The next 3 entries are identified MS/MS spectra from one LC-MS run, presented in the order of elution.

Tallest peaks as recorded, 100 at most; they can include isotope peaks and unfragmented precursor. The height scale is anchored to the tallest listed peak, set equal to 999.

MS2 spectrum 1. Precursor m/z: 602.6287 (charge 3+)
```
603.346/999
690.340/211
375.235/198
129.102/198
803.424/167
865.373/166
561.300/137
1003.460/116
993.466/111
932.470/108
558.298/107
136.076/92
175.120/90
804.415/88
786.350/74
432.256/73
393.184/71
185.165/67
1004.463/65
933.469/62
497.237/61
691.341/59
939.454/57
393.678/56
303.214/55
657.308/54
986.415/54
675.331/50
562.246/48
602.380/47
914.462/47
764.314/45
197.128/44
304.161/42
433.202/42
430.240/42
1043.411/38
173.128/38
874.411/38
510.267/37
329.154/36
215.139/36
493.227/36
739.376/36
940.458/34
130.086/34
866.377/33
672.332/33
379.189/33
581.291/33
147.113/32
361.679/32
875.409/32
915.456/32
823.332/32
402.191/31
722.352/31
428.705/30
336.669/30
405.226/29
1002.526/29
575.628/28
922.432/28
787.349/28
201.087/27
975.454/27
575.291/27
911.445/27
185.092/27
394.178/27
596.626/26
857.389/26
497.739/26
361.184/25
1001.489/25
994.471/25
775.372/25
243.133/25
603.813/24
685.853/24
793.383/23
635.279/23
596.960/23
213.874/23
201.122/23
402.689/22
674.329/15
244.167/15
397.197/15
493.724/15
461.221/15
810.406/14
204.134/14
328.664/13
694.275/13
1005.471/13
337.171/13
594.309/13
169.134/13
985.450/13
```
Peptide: QLREM(ox)EAELEEERK [99%]
Mass error: +1.0 ppm
Share of listed intensity explained: 42%
Assigned peaks: y1-H2O = 129.102, y1-NH3 = 130.086, y1 = 147.113, y2 = 303.214, b5-H2O(2+) = 328.664, b5-NH3(2+) = 329.154, y5-H2O(2+) = 336.669, y5-H2O(2+)+i = 337.171, b6-H2O(2+) = 393.184, b6-NH3(2+) = 393.678, b6-NH3(2+)+i = 394.178, b6(2+) = 402.191, b6(2+)+i = 402.689, b7-H2O(2+) = 428.705, y3 = 432.256, b8-H2O(2+) = 493.227, b8-H2O(2+)+i = 493.724, b4-NH3 = 510.267, y4 = 561.300, precursor-CH4SO(3+) = 581.291, precursor-H2O(3+) = 596.626, precursor-H2O(3+)+i = 596.960, b5-NH3 = 657.308, y5-H2O = 672.332, b5 = 674.329, y5 = 690.340, y5+i = 691.341, b6-CH4SO = 739.376, b6-NH3 = 786.350, b6-NH3+i = 787.349, y6 = 803.424, b7-CH4SO = 810.406, b7-NH3 = 857.389, b7 = 874.411, b7+i = 875.409, y7-H2O = 914.462, y7 = 932.470, y7+i = 933.469, b8-CH4SO = 939.454, b8-CH4SO+i = 940.458, a8 = 975.454, b8-H2O = 985.450, b8 = 1003.460, b8+i = 1004.463, b8+2i = 1005.471
Likely interfering peptide: VIKTEDDVMR/2 at m/z 603.31, with y1 = 175.120, y3 = 405.226, y5 = 635.279, y7 = 865.373, y8 = 993.466

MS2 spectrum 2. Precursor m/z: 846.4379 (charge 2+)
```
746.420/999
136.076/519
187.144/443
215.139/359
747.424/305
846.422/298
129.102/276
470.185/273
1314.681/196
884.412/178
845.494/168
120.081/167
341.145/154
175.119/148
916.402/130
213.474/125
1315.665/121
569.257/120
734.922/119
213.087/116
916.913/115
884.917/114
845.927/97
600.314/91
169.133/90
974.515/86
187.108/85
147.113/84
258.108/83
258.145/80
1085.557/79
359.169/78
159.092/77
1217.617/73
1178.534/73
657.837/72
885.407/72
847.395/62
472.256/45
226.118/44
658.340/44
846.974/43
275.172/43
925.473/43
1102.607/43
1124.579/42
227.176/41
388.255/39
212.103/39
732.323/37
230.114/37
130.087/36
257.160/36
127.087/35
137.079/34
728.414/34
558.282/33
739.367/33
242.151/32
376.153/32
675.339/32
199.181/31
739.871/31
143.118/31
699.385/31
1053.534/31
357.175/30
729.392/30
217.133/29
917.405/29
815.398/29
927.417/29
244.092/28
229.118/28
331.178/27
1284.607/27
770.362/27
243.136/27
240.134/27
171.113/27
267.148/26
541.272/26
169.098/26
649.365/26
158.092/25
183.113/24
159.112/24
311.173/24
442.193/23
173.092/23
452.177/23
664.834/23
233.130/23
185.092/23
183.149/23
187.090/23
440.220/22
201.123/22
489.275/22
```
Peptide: TLYPDQEVPGGFIQK [99%]
Mass error: +2.7 ppm
Share of listed intensity explained: 61%
Assigned peaks: immonium F = 120.081, y1-H2O = 129.102, y1-NH3 = 130.087, immonium Y = 136.076, immonium Y+i = 137.079, y1 = 147.113, internal PD-CO = 185.092, a2 = 187.144, internal EV-CO = 201.123, internal PGG = 212.103, internal PD = 213.087, b2 = 215.139, internal EV = 229.118, internal QE-CO = 230.114, internal IQ = 242.151, internal DQ = 244.092, y2-H2O = 257.160, internal QE = 258.108, y2-NH3 = 258.145, y2 = 275.172, internal VPGG = 311.173, internal PDQ = 341.145, internal QEV = 357.175, internal PGGF = 359.169, internal YPD = 376.153, y3 = 388.255, internal PDQE = 470.185, internal PGGFI = 472.256, internal PDQEV = 569.257, internal PGGFIQ = 600.314, y6 = 649.365, y12(2+) = 657.837, y12(2+)+i = 658.340, y7-NH3 = 729.392, y13(2+) = 739.367, y13(2+)+i = 739.871, y7 = 746.420, y7+i = 747.424, y10-NH3 = 1085.557, y11 = 1217.617, y12 = 1314.681

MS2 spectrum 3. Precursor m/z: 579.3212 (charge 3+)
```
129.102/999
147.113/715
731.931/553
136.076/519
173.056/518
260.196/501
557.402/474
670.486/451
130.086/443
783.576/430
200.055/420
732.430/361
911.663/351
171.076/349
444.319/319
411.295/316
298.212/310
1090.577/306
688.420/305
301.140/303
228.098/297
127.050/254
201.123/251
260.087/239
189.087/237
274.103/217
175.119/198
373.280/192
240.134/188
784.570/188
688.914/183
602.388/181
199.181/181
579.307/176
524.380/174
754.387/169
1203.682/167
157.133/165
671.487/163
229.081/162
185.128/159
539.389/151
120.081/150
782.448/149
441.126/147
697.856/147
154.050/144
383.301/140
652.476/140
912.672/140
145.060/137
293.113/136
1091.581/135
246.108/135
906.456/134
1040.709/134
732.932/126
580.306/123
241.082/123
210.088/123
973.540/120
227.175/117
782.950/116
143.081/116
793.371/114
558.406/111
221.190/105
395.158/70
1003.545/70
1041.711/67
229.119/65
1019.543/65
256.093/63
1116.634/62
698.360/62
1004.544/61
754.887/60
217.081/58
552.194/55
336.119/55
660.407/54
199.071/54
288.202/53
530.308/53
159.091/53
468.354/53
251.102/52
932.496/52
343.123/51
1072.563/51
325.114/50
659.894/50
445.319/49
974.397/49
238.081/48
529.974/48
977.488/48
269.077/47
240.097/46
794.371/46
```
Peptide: GDTSGDYEKLLLALIK [99%]
Mass error: +0.8 ppm
Share of listed intensity explained: 63%
Assigned peaks: y1-H2O = 129.102, y1-NH3 = 130.086, immonium Y = 136.076, a2 = 145.060, y1 = 147.113, internal LA-CO = 157.133, internal TS-H2O = 171.076, b2 = 173.056, internal LA = 185.128, internal TS = 189.087, internal DT-H2O = 199.071, internal LL-CO = 199.181, internal DT = 217.081, internal LL = 227.175, a3 = 246.108, b3-H2O = 256.093, internal SGD = 260.087, y2 = 260.196, b3 = 274.103, internal YE = 293.113, internal LLA = 298.212, internal GDY = 336.119, b4-H2O = 343.123, y3 = 373.280, internal LLLA = 411.295, y4 = 444.319, y4+i = 445.319, internal KLLL = 468.354, y5 = 557.402, y5+i = 558.406, y10(2+) = 602.388, y11(2+) = 659.894, y6 = 670.486, y6+i = 671.487, y12(2+) = 688.420, y13(2+) = 731.931, y13(2+)+i = 732.430, y13(2+)+2i = 732.932, y14(2+) = 782.448, y14(2+)+i = 782.950, y7 = 783.576, y8 = 911.663, y8+i = 912.672, y9 = 1040.709, y9+i = 1041.711

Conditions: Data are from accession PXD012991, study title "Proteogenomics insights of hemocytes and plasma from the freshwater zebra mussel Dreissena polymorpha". The sample analysed here came from Dreissena polymorpha. Protein cleavage by trypsin. Instrument of acquisition: Q Exactive.